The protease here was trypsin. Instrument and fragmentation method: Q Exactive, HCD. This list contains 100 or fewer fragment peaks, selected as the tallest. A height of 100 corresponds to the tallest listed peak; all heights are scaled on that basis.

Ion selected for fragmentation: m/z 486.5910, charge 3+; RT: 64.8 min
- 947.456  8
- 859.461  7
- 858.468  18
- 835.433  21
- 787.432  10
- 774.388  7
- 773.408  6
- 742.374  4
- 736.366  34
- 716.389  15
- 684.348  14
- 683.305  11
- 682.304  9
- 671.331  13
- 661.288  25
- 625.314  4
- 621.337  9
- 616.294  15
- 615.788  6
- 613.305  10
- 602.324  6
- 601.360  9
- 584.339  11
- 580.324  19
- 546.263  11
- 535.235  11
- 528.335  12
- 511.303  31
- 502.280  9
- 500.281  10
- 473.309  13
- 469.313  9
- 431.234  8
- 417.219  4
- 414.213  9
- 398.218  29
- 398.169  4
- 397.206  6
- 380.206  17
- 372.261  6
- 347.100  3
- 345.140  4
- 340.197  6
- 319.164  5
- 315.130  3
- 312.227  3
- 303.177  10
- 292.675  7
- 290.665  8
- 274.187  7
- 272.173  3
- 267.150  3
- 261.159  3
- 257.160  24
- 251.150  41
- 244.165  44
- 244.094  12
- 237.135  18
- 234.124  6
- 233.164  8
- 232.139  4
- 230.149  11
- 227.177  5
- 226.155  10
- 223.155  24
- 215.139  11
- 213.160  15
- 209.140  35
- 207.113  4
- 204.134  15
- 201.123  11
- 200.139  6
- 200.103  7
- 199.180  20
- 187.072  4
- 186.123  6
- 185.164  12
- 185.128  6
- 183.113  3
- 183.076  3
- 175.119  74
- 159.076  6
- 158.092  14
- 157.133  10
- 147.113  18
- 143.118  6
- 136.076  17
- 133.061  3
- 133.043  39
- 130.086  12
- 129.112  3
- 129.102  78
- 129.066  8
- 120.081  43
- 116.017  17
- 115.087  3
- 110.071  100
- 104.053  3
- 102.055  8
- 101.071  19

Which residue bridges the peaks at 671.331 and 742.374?
It works out to 71.043, which fits alanine (A) (residue mass 71.037).

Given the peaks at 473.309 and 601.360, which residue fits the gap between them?
Gap 128.051: glutamine (Q), residue mass 128.059.

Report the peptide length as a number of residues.
12 residues in total.

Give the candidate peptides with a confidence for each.
HLFLC(cam)ADQTKPK
Confidence in the match: high

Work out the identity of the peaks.
Imm-Q: 101.071
Imm-H: 110.071
Imm-F: 120.081
y1-H2O: 129.102
y1-NH3: 130.086
Imm-C(cam): 133.043
y1: 147.113
a2: 223.155
y2-H2O: 226.155
y2: 244.165
b2: 251.150
y5-NH3++: 292.675
int(ADQ): 315.130
int(DQT): 345.140
int(C(cam)AD): 347.100
y3: 372.261
b3-H2O: 380.206
b3: 398.218
y4: 473.309
b4: 511.303
b9-NH3++: 535.235
y5-NH3: 584.339
y5: 601.360
b5: 671.331
y6: 716.389
b6: 742.374
y7: 787.432
y8: 947.456

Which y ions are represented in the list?
y1, y2, y3, y4, y5, y6, y7 and y8.

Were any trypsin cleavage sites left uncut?
None were missed.

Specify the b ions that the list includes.
b2, b3, b4, b5 and b6.

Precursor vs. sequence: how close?
m/z calculated: 486.5905. Resulting error: +1.0 ppm.